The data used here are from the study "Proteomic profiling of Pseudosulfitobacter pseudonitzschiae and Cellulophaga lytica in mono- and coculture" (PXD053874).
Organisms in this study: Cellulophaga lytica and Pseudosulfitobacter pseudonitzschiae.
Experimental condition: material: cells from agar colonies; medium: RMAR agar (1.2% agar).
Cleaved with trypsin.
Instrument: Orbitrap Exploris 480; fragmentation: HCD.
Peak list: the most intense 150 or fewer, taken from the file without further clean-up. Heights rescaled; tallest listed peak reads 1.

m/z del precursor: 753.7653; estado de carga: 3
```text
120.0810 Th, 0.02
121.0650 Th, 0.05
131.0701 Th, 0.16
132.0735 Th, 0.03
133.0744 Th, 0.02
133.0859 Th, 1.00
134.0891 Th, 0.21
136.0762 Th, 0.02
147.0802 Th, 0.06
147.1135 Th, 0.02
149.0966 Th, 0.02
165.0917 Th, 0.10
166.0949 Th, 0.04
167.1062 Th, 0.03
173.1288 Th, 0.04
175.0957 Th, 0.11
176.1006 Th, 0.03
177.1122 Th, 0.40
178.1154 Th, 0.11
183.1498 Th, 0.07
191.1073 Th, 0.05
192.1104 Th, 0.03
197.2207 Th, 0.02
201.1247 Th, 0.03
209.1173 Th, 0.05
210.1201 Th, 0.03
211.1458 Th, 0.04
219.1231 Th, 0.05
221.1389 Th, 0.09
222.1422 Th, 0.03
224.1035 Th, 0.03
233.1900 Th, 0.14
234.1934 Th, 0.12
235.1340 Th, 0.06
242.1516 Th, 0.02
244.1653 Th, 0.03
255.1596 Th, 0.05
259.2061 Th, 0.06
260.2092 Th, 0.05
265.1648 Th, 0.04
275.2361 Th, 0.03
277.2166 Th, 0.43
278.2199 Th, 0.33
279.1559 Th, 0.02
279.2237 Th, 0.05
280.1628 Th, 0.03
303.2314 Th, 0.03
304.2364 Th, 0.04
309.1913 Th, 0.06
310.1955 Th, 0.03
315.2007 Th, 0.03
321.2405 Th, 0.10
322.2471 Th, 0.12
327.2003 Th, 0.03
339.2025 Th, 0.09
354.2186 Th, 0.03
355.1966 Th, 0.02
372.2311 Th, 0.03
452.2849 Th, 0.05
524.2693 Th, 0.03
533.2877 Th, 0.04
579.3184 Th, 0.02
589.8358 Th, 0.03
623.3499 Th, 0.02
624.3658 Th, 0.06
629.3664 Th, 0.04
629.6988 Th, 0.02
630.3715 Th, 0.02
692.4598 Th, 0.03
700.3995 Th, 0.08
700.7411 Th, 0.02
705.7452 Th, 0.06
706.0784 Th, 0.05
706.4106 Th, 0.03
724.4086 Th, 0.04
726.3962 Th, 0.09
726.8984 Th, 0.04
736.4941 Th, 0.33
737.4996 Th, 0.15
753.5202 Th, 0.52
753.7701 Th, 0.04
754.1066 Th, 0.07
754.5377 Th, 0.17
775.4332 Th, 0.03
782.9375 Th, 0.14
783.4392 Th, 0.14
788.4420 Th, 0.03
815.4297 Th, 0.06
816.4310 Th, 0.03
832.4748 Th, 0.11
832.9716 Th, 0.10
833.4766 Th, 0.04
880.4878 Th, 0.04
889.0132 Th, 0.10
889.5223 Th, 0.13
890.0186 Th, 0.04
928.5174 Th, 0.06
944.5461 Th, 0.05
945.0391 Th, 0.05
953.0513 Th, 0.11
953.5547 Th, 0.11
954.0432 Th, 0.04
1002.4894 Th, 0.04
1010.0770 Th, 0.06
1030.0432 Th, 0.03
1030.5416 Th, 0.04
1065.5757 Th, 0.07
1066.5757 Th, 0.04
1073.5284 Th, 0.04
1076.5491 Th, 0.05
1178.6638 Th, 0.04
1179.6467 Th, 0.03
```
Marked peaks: 147.11 = y1, 224.10 = b3-H2O, 355.20 = b4, 533.29 = y10^2+, 579.32 = b6-NH3, 589.84 = y11^2+, 629.37 = y6, 630.37 = y6 iso1, 700.40 = y7, 705.75 = y20^3+, 706.08 = y20^3+ iso1, 706.41 = y20^3+ iso2, 726.40 = y14^2+, 726.90 = y14^2+ iso1, 753.77 = prec^3+, 754.11 = prec^3+ iso1, 782.94 = y15^2+, 783.44 = y15^2+ iso1, 815.43 = y8, 816.43 = y8 iso1, 832.47 = y16^2+, 832.97 = y16^2+ iso1, 833.48 = y16^2+ iso2, 880.49 = y17-NH3^2+, 889.01 = y17^2+, 889.52 = y17^2+ iso1, 890.02 = y17^2+ iso2, 928.52 = y9, 944.55 = y18-NH3^2+, 953.05 = y18^2+, 953.55 = y18^2+ iso1, 1065.58 = y10, 1066.58 = y10 iso1, 1178.66 = y11
Peptide call: GSPLQLVLSSVLHIDAPTGNIK (prob. 99%)
Monoisotopic mass: 2258.2634 Da; Precursor mass error: +4.7 ppm; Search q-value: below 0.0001; Protein: ABC3 transporter permease protein domain-containing protein (Celly_1588, F0RA68); Taxon: Cellulophaga lytica; Measured neutral mass: 2258.274 Da; Residues the ladder does not order: G1-S2, P3-L4, S9-V11, P17-I21
Probable second peptide in the scan: ATFVKDIWDLADYFYVAPK [z=3] - 244.17 = y2, 724.41 = y6, 775.43 = b7, 1073.53 = y9, 1076.55 = b9